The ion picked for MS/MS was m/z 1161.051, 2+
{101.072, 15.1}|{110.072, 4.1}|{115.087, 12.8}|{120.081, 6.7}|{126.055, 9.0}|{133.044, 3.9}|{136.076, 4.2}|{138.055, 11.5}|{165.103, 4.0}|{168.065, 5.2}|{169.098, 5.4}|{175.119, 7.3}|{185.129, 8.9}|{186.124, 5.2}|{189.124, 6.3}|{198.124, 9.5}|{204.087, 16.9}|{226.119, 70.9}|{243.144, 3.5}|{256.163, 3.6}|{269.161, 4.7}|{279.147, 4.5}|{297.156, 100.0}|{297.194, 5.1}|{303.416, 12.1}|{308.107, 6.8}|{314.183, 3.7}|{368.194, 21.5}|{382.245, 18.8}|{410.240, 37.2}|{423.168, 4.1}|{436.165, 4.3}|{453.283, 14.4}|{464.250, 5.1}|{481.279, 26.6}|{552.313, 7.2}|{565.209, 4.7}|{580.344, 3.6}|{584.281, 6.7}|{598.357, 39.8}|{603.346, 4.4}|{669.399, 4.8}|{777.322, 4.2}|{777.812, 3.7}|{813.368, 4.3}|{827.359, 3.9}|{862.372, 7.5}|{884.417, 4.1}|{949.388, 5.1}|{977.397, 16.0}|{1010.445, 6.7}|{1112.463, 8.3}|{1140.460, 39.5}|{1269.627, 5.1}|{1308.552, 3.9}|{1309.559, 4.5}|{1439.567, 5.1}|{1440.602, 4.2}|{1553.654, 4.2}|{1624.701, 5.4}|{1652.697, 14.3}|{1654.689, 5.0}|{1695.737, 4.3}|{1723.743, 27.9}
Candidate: FC[Carbamidomethyl]QEFQHYPAMGGVAPQALAV [almost certain]
Theoretical neutral mass: 2320.0769 Da; Bonds covered: 11 of 20; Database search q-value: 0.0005; Source protein: Pregnancy zone protein (Pzp, Q61838); Taxon: Mus musculus; Precursor neutral mass: 2320.087 Da; Cleavage: one end was not made by the enzyme
Fragment ions: {"189.124": "y2", "598.357": "y6", "669.399": "y7", "308.107": "b2", "436.165": "b3", "565.209": "b4", "977.397": "b7", "1140.460": "b8", "1308.552": "b10", "777.322": "b13(2+)", "1652.697": "b14", "1723.743": "b15", "862.372": "b15(2+)", "1010.445": "b18(2+)", "1112.463": "a8", "1624.701": "a14", "1695.737": "a15", "297.156": "internal APQ", "368.194": "internal APQA", "410.240": "internal PQAL", "481.279": "internal PQALA", "101.072": "immonium Q", "110.072": "immonium H", "120.081": "immonium F", "133.044": "immonium C(cam)", "136.076": "immonium Y", "1309.559": "b10 iso1"}

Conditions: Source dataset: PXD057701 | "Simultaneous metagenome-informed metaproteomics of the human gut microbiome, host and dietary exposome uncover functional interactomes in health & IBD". The study's record names Homo sapiens and Mus musculus. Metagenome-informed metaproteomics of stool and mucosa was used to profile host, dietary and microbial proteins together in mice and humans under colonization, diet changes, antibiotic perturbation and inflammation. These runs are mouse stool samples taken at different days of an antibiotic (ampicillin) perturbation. Digestion: trypsin. The fragments were produced by HCD.